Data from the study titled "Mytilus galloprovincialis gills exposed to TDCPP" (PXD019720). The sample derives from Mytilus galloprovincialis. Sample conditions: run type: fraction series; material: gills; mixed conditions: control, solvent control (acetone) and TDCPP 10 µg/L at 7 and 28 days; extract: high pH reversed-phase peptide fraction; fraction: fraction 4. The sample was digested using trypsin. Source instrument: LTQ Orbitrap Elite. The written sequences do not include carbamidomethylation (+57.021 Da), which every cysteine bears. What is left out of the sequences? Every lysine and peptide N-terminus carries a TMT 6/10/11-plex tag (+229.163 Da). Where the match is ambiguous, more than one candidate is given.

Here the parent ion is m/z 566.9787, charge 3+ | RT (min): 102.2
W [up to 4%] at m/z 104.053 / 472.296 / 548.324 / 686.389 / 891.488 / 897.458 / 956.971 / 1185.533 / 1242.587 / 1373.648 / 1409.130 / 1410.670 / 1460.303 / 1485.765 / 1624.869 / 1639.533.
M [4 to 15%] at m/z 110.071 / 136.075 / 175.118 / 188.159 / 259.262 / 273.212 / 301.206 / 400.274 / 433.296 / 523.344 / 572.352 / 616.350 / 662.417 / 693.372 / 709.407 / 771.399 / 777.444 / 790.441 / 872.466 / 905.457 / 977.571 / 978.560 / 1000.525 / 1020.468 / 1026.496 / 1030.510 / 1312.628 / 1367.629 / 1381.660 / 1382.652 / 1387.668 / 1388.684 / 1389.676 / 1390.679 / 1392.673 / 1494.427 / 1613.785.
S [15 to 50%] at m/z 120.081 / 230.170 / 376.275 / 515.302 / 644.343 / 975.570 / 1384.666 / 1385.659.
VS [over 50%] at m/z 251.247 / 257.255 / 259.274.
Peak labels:
ion	m/z
whole tag	230.170
b(3)	515.302
imm. F	120.081
b(4)	644.343
y(1)	376.275
y(2)	523.344
a(4)	616.350
b(1)	301.206
y(4)-NH3	777.444
a(1)	273.212
b(2)	400.274
b(6)	905.457
y(3)-NH3	662.417
y(5)-NH3	891.488
Likeliest peptide: AVDEFNDRFK
Assignment confidence: near certain
PTMs: only the fixed ones | Formula: C71[13C]8H121N17[15N]2O22 | Mass error: +0.0 ppm | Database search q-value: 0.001 | Protein's organism: Mytilus galloprovincialis | Precursor neutral mass: 1697.914 Da | Residues whose order the peaks leave open: F5-N6, D7-R8